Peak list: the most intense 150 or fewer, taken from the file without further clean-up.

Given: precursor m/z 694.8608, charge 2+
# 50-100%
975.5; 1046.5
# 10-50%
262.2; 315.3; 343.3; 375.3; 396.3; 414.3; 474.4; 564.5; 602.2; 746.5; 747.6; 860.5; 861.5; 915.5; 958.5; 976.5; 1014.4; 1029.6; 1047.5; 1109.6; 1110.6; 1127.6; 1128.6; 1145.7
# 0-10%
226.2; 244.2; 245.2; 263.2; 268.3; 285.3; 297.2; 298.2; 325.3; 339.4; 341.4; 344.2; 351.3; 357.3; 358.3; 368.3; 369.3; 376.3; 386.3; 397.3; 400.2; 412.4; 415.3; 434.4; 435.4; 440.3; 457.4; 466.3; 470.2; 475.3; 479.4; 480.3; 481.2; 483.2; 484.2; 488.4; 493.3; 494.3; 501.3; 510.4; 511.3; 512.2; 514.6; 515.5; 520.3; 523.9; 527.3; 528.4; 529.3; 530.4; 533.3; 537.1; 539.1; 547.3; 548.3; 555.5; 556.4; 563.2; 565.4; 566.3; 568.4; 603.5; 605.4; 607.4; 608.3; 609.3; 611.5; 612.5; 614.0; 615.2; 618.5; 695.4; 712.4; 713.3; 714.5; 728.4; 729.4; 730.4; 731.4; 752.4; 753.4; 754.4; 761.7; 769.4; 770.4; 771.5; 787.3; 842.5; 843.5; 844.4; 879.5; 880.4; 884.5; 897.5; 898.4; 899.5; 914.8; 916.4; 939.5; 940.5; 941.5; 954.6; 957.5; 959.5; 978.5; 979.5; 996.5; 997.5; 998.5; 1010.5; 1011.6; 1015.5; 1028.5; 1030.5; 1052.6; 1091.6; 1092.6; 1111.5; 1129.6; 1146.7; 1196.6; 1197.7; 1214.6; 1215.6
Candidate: GSVVADNSGQVLSR 0.99
PTMs: none
Chemical formula: C56H97N19O22
Theoretical neutral mass: 1387.7056 Da
Explained intensity: 76%
Bonds covered: 10 of 13
Source protein: Chemotaxis protein (mcp, Q6MIA9)
Taxon: Bdellovibrio bacteriovorus
Neutral mass: 1387.707 Da
Residues whose order the peaks leave open: G1-V3, G9-Q10
Ion assignments:
262.2	y2+
375.3	y3+
474.4	y4+
746.5	y7+
860.5	y8+
975.5	y9+
1046.5	y10+
523.9	y10++
1145.7	y11+
343.3	b4+
414.3	b5+
529.3	b6+
730.4	b8+
915.5	b10+
1014.4	b11+
1127.6	b12+
1214.6	b13+
357.3	y3-H2O+
842.5	y8-H2O+
843.5	y8-NH3+
957.5	y9-H2O+
958.5	y9-NH3+
1028.5	y10-H2O+
1029.6	y10-NH3+
614.0	y12-H2O++
226.2	b3-H2O+
396.3	b5-H2O+
511.3	b6-H2O+
712.4	b8-H2O+
713.3	b8-NH3+
769.4	b9-H2O+
897.5	b10-H2O+
898.4	b10-NH3+
996.5	b11-H2O+
997.5	b11-NH3+
1109.6	b12-H2O+
1110.6	b12-NH3+
1197.7	b13-NH3+
315.3	a4+
386.3	a5+
376.3	y3+ 13C
397.3	b5-H2O+ 13C
415.3	b5+ 13C
475.3	y4+ 13C
512.2	b6-H2O+ 13C
530.4	b6+ 13C
714.5	b8-NH3+ 13C
731.4	b8+ 13C
747.6	y7+ 13C
844.4	y8-NH3+ 13C
861.5	y8+ 13C
899.5	b10-NH3+ 13C
916.4	b10+ 13C
959.5	y9-NH3+ 13C
976.5	y9+ 13C
998.5	b11-NH3+ 13C
1015.5	b11+ 13C
1030.5	y10-NH3+ 13C
1047.5	y10+ 13C
1111.5	b12-NH3+ 13C
1146.7	y11+ 13C
1215.6	b13+ 13C

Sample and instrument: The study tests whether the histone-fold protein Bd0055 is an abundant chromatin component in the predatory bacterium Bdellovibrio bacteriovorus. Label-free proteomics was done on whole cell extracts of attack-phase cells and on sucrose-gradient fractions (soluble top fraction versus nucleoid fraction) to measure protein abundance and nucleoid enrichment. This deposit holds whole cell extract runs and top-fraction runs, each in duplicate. The sample: organism: Bdellovibrio bacteriovorus; material: cells; extract: sucrose gradient top fraction (soluble cytosolic proteins); method: LTQ Orbitrap Velos, CID, 120 min stepped gradient. The proteins underwent trypsin digestion. Fragmentation: CID. Expect fragment mass errors of up to 0.5 m/z.